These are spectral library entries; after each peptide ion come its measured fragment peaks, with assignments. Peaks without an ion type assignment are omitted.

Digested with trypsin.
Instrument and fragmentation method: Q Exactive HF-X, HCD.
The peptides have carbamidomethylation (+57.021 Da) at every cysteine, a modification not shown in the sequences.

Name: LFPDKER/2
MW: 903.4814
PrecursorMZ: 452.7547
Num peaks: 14
120.083 453 imm(F)
158.095 27 y1-NH3
175.122 151 y1
213.090 32 internal-PD
233.168 648 a2
261.163 105 b2
313.671 24 y5-H2O^2+
322.676 857 y5^2+
396.212 126 y6^2+
432.263 215 y3
547.291 148 y4
627.318 34 y5-NH3
644.346 999 y5
791.418 32 y6
Probability: 0.99

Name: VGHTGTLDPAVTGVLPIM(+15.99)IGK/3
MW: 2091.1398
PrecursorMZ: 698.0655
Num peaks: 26
110.073 121 imm(H)
129.104 183 a2
147.115 114 y1
169.100 153 internal-PA
187.147 214 internal-TL-CO
201.126 110 internal-VT
204.138 122 y2
215.142 283 internal-TL
258.149 152 internal-VTG
337.703 129 y6^2+
358.183 171 internal-PIM(+15.99)
439.730 126 b9^2+
475.248 258 b10^2+
594.815 149 b13-H2O^2+
603.816 122 b13^2+
610.402 270 y6-CH4SO
674.401 999 y6
723.491 138 y7-CH4SO
763.384 152 b8-H2O
781.394 464 b8
787.486 388 y7
943.580 296 y9
949.488 543 b10
1044.626 336 y10
1048.553 192 b11
1206.621 112 b13
Probability: 0.99

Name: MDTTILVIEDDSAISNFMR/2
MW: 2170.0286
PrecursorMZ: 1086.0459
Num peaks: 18
120.083 258 imm(F)
247.078 164 b2
431.165 413 b4-H2O
544.240 325 b5-H2O
562.259 243 b5
567.274 160 y4
654.310 488 y5
657.335 273 b6-H2O
675.351 188 b6
756.407 260 b7-H2O
767.394 176 y6
925.465 296 y8
1040.501 183 y9
1155.529 392 y10
1284.568 680 y11
1397.655 999 y12
1496.726 579 y13
1609.818 534 y14
Probability: 0.90